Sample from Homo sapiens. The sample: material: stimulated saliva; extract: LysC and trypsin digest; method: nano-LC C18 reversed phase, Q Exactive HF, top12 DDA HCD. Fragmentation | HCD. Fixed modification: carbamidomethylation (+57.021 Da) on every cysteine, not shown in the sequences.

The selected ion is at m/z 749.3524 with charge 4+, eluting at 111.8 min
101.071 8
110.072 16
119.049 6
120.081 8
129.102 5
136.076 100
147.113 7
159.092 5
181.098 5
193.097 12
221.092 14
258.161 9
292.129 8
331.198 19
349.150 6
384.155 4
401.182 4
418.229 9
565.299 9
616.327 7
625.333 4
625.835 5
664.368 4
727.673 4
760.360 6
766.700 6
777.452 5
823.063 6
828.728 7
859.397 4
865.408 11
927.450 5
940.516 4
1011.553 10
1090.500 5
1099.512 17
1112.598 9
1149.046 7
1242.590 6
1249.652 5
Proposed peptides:
  YGYQWVSEEHEEAHHTAYLVFSPSK - 99%
PTMs: none
Chemical formula: C138H188N34O42
Calculated monoisotopic mass: 2993.3620 Da
Mass error: +6.2 ppm
Explained intensity: 80%
Bonds covered: 14 of 24
Protein: Alpha-2-macroglobulin (A2M, P01023)
Protein's organism: Homo sapiens
Neutral mass: 2993.380 Da
Residues whose order the peaks leave open: Y1-G2, Q4-W5, S7-H14, P23-S24
Assigned peaks:
- 101.071: immonium Q
- 110.072: immonium H
- 120.081: immonium F
- 129.102: y1-H2O
- 136.076: immonium Y
- 147.113: y1
- 159.092: immonium W
- 193.097: a2
- 221.092: b2
- 292.129: internal YQ
- 331.198: y3
- 349.150: internal GYQ
- 384.155: b3
- 418.229: y4
- 565.299: y5
- 616.327: y11-H2O++
- 625.333: y11++
- 625.835: y11++ isotope
- 664.368: y6
- 777.452: y7
- 940.516: y8
- 1011.553: y9
- 1090.500: y19-H2O++
- 1099.512: y19++
- 1112.598: y10
- 1149.046: y20++
- 1249.652: y11